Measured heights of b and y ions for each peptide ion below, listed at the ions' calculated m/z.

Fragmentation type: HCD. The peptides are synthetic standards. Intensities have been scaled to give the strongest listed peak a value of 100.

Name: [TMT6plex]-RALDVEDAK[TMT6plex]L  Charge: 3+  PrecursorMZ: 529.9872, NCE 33
132.10   2 <y1>
193.64   2 <b1²⁺>
229.16   1 <b2²⁺>
285.70   1 <b3²⁺>
343.21   100 <b4²⁺>
392.75   6 <b5²⁺>
457.27   17 <b6²⁺>
489.36   13 <y2>
514.78   51 <b7²⁺>
550.30   6 <b8²⁺>
560.40   24 <y3>
570.39   1 <b3>
675.42   13 <y4>
685.42   4 <b4>
728.93   1 <b9²⁺>
784.49   1 <b5>
804.47   6 <y5>
903.53   14 <y6>
913.53   1 <b6>
1028.56   2 <b7>

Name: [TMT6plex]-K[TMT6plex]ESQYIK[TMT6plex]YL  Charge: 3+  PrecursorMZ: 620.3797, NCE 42
132.10   6 <y1>
294.22   12 <b1²⁺>
295.17   7 <y2>
358.74   41 <b2²⁺>
402.26   32 <b3²⁺>
466.28   100 <b4²⁺>
547.82   94 <b5²⁺>
587.43   9 <b1>
604.36   36 <b6²⁺>
652.42   50 <y3>
716.47   7 <b2>
765.51   19 <y4>
803.50   7 <b3>
928.57   13 <y5>
931.56   18 <b4>
1056.63   3 <y6>
1094.62   20 <b5>
1143.66   6 <y7>
1207.71   10 <b6>
1272.70   5 <y8>

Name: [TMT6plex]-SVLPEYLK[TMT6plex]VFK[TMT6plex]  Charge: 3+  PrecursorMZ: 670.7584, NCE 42
317.20   72 <b1>
376.28   37 <y1>
416.27   100 <b2>
490.34   10 <y4²⁺>
523.34   46 <y2>
529.35   84 <b3>
546.88   7 <y5²⁺>
622.41   34 <y3>
626.41   2 <b4>
628.41   16 <y6²⁺>
692.93   3 <y7²⁺>
694.93   16 <b8²⁺>
741.46   42 <y8²⁺>
744.47   6 <b9²⁺>
755.45   19 <b5>
798.00   12 <y9²⁺>
818.00   3 <b10²⁺>
847.54   2 <y10²⁺>
918.51   12 <b6>
979.67   8 <y4>
1031.60   6 <b7>
1092.75   3 <y5>
1255.82   3 <y6>
1384.86   2 <y7>
1481.91   9 <y8>

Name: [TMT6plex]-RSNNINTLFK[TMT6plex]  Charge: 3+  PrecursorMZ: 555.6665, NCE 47
193.64   9 <b1²⁺>
237.16   4 <b2²⁺>
262.18   1 <y2²⁺>
294.18   21 <b3²⁺>
351.20   70 <b4²⁺>
369.24   15 <y4²⁺>
376.28   88 <y1>
386.27   10 <b1>
407.74   19 <b5²⁺>
464.76   55 <b6²⁺>
473.30   5 <b2>
515.29   10 <b7²⁺>
523.34   100 <y2>
571.83   2 <b8²⁺>
587.35   10 <b3>
636.43   23 <y3>
640.36   3 <y9²⁺>
701.39   36 <b4>
737.48   11 <y4>
814.47   6 <b5>
851.52   6 <y5>
928.52   10 <b6>
1029.56   2 <b7>

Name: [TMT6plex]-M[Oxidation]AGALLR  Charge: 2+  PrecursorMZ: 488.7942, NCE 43
175.12   100 <y1>
288.20   7 <y2>
377.21   3 <b1>
401.29   4 <y3>
448.24   1 <b2>
472.32   6 <y4>
505.26   5 <b3>
529.35   18 <y5>
576.30   15 <b4>
600.38   52 <y6>
689.39   4 <b5>

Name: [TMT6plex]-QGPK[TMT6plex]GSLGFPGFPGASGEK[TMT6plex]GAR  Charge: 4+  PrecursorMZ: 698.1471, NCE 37
120.08   32 <imm(F)>
175.12   21 <y1>
330.72   18 <y4²⁺>
358.23   26 <b1>
415.25   9 <b2>
423.75   6 <y6²⁺>
435.28   9 <b4²⁺>
463.79   9 <b5²⁺>
467.27   6 <y7²⁺>
487.27   3 <y13³⁺>
502.79   6 <y8²⁺>
507.31   26 <b6²⁺>
531.30   6 <y9²⁺>
563.85   24 <b7²⁺>
579.83   100 <y10²⁺>
592.36   68 <b8²⁺>
653.36   15 <y11²⁺>
660.44   6 <y4>
665.90   100 <b9²⁺>
681.87   15 <y12²⁺>
714.42   6 <b10²⁺>
730.40   94 <y13²⁺>
742.93   68 <b11²⁺>
792.45   12 <y20³⁺>
803.93   9 <y14²⁺>
811.45   35 <y21³⁺>
816.47   38 <b12²⁺>
832.44   18 <y15²⁺>
846.50   3 <y6>
848.81   6 <b20³⁺>
872.49   18 <b21³⁺>
888.98   6 <y16²⁺>
893.51   3 <b14²⁺>
932.50   3 <y17²⁺>
933.53   9 <y7>
961.01   3 <y18²⁺>
1061.59   12 <y9>
1158.64   44 <y10>
1183.72   3 <b8>
1305.71   3 <y11>
1330.79   9 <b9>
1362.73   3 <y12>
1459.79   12 <y13>

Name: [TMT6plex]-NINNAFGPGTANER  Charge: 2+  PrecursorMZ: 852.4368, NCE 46
175.12   46 <y1>
304.16   7 <y2>
344.21   100 <b1>
418.20   4 <y3>
457.30   22 <b2>
489.24   8 <y4>
571.34   26 <b3>
590.29   3 <y5>
647.31   2 <y6>
685.38   39 <b4>
744.36   6 <y7>
756.42   18 <b5>
801.38   8 <y8>
903.49   5 <b6>
948.45   4 <y9>
960.51   5 <b7>
1019.49   3 <y10>
1133.53   2 <y11>
1247.58   1 <y12>

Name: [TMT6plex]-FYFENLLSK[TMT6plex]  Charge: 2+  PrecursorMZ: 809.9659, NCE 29
376.28   56 <y1>
377.24   93 <b1>
463.31   100 <y2>
540.30   81 <b2>
576.39   65 <y3>
687.37   46 <b3>
689.48   31 <y4>
803.52   76 <y5>
816.41   85 <b4>
930.46   39 <b5>
932.56   58 <y6>
1043.54   63 <b6>
1079.63   68 <y7>
1156.62   57 <b7>
1242.69   96 <y8>
1243.66   54 <b8>

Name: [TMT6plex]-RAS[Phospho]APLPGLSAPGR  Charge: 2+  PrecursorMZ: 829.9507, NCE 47
175.12   100 <y1>
232.14   7 <y2>
329.19   73 <y3>
386.27   78 <b1>
400.23   37 <y4>
457.31   12 <b2>
487.26   15 <y5>
600.35   7 <y6>
657.37   5 <y7>
754.42   39 <y8>
867.50   5 <y9>
964.56   29 <y10>
1035.59   7 <y11>

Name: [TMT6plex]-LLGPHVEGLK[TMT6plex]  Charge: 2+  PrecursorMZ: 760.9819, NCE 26
343.25   82 <b1>
376.28   62 <y1>
456.34   91 <b2>
489.36   10 <y2>
504.81   13 <y7²⁺>
513.36   70 <b3>
516.81   5 <b8²⁺>
533.32   16 <y8²⁺>
546.38   63 <y3>
589.86   53 <y9²⁺>
675.42   58 <y4>
747.47   33 <b5>
774.49   35 <y5>
846.54   36 <b6>
911.55   14 <y6>
975.58   42 <b7>
1008.60   60 <y7>
1032.60   8 <b8>
1065.63   100 <y8>
1145.69   25 <b9>
1178.71   58 <y9>

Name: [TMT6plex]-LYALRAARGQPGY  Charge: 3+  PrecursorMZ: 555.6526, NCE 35
182.08   40 <y1>
239.10   15 <y2>
336.16   100 <y3>
343.25   20 <b1>
423.77   25 <b5²⁺>
488.26   5 <y9²⁺>
494.81   8 <b7²⁺>
506.32   32 <b2>
572.86   10 <b8²⁺>
577.35   50 <b3>
601.37   50 <b9²⁺>
661.85   15 <y12²⁺>
665.40   8 <b10²⁺>
690.44   10 <b4>
748.37   10 <y7>
819.41   27 <y8>

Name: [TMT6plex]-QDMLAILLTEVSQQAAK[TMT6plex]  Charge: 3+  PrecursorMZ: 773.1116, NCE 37
358.23   1 <b1>
376.28   41 <y1>
447.31   58 <y2>
473.26   7 <b2>
518.35   65 <y3>
604.30   10 <b3>
646.41   36 <y4>
717.38   21 <b4>
774.47   16 <y5>
788.42   88 <b5>
861.50   46 <y6>
901.50   100 <b6>
960.57   12 <y7>
1014.59   46 <b7>
1089.61   6 <y8>
1127.67   13 <b8>
1190.66   8 <y9>
1228.72   4 <b9>
1357.76   3 <b10>

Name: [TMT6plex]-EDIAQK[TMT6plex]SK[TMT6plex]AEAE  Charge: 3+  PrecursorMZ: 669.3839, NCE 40
148.06   4 <y1>
219.10   3 <y2>
359.21   28 <b1>
474.24   100 <b2>
572.34   10 <b6²⁺>
587.32   29 <b3>
610.87   6 <y7²⁺>
615.86   4 <b7²⁺>
658.36   20 <b4>
674.90   6 <y8²⁺>
710.41   14 <y9²⁺>
766.96   22 <y10²⁺>
776.44   9 <y5>
786.42   10 <b5>
824.47   8 <y11²⁺>
863.47   15 <y6>